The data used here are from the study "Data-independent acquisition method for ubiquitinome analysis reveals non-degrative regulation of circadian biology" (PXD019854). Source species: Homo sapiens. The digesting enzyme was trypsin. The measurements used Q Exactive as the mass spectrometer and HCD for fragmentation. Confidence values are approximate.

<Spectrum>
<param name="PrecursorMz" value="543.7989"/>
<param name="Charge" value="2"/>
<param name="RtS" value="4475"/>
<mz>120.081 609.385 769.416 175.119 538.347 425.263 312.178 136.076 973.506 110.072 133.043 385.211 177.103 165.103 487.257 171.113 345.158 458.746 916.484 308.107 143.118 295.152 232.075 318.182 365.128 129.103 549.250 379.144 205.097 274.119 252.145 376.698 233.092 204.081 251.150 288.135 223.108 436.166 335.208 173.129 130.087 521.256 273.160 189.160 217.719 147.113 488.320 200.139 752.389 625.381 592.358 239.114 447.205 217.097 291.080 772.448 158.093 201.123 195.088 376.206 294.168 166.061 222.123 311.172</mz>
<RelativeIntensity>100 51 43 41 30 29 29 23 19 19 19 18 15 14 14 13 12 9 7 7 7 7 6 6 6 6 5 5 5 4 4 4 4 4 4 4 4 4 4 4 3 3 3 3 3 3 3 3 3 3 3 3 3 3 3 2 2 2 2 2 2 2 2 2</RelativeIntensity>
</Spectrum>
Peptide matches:
#1 LGFC(cam)ALIHR: 99%
PTMs: carbamidomethylation on C4
Formula: C49H79N15O11S
Calculated monoisotopic mass: 1085.5804 Da
Precursor mass error: +2.6 ppm
Explained intensity: 82%
Backbone bonds with an ion: 8 of 8
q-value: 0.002
Protein match: Alpha-actinin-1 (ACTN1, P12814)
Position in protein: 177-185
Taxon: Homo sapiens
Precursor neutral mass: 1085.583 Da
Specificity: one end was not made by the enzyme
Residues whose order the peaks leave open: none
Fragment assignments:
* 110.072 = imm. H
* 120.081 = imm. F
* 133.043 = imm. C(cam)
* 143.118 = a2
* 158.093 = y1-NH3
* 171.113 = b2
* 175.119 = y1
* 177.103 = int. GF-CO
* 204.081 = int. C(cam)A-CO
* 205.097 = int. GF
* 232.075 = int. C(cam)A
* 251.150 = int. IH
* 294.168 = y2-H2O
* 295.152 = y2-NH3
* 308.107 = int. FC(cam)
* 312.178 = y2
* 318.182 = b3
* 345.158 = int. C(cam)AL
* 365.128 = int. GFC(cam)
* 376.698 = y6-NH3²⁺
* 379.144 = int. FC(cam)A
* 385.211 = y6²⁺
* 425.263 = y3
* 436.166 = int. GFC(cam)A
* 458.746 = y7²⁺
* 487.257 = y8²⁺
* 521.256 = a5
* 538.347 = y4
* 549.250 = b5
* 592.358 = y5-NH3
* 609.385 = y5
* 752.389 = y6-NH3
* 769.416 = y6
* 916.484 = y7
* 973.506 = y8